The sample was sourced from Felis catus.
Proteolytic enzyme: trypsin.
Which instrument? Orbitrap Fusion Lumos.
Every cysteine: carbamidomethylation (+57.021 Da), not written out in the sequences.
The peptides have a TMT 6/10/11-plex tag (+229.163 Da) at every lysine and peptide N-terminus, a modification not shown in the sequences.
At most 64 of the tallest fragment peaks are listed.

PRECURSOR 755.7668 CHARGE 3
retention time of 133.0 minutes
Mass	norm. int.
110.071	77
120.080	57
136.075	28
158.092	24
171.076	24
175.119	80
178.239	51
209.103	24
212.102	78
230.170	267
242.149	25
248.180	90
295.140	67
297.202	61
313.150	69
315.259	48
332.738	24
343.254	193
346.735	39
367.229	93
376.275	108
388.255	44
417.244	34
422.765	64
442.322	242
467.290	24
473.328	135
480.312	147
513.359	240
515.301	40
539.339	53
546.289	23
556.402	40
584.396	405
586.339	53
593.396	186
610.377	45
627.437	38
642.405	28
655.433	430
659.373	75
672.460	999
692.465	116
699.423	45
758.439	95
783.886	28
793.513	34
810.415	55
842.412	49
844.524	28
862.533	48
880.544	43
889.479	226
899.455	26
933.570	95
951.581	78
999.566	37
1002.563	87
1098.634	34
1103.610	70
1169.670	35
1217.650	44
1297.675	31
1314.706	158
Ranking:
1. HILVTSAPNTIMVLELER	0.99
Mods: only the fixed ones | Calculated monoisotopic mass: 2264.2765 Da | Precursor error: +0.9 ppm | Explained intensity: 38% | Backbone bonds with an ion: 16 of 17 | Stretches of unproven order: L16-E17
Labelled peaks: 110.071 (immonium H), 158.092 (y1-NH3), 175.119 (y1), 230.170 (whole tag), 295.140 (PNT-H2O internal), 297.202 (b3^2+), 313.150 (PNT internal), 346.735 (b4^2+), 367.229 (b1), 388.255 (b5-H2O^2+), 417.244 (y3), 467.290 (b7-H2O^2+), 480.312 (b2), 546.289 (y4), 593.396 (b3), 659.373 (y5), 692.465 (b4), 758.439 (y6), 793.513 (b5), 862.533 (b6-H2O), 880.544 (b6), 889.479 (y7), 933.570 (b7-H2O), 951.581 (b7), 1002.563 (y8), 1103.610 (y9), 1217.650 (y10), 1297.675 (y11-NH3), 1314.706 (y11)